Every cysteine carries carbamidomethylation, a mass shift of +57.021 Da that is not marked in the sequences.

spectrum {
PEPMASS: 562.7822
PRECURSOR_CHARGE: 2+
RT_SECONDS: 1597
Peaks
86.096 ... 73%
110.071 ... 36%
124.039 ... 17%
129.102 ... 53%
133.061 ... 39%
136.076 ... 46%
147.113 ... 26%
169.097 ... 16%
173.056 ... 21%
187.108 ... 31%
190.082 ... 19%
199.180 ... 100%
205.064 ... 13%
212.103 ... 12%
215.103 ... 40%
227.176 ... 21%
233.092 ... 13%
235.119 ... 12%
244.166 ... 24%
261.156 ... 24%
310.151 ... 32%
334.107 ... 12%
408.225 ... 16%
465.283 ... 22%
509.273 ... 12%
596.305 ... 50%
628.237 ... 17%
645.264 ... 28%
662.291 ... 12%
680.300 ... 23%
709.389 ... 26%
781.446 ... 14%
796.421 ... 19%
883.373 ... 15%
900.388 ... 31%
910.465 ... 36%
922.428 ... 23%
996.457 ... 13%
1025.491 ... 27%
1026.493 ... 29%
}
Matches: {"VDNSLSTFNK": "99%"}
Molecular formula: C48H77N13O18
Calculated monoisotopic mass: 1123.5510 Da
Precursor error: -1.0 ppm
Bonds covered: 9 of 9
Order taken from the database: none
Peak labels: 86.096 [Imm-L/I], 129.102 [y1-H2O], 596.305 [y5], 215.103 [b2], 910.465 [y8], 187.108 [a2], 1026.493 [y9 isotope], 1025.491 [y9], 709.389 [y6], 147.113 [y1], 261.156 [y2], 796.421 [y7], 408.225 [y3], 509.273 [y4]

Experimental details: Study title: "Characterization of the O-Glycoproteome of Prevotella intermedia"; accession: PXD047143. Sample species: Prevotella intermedia ATCC 25611 = DSM 20706. Proteins were subjected to digestion with trypsin. What were the spectra measured on? Orbitrap Fusion Lumos.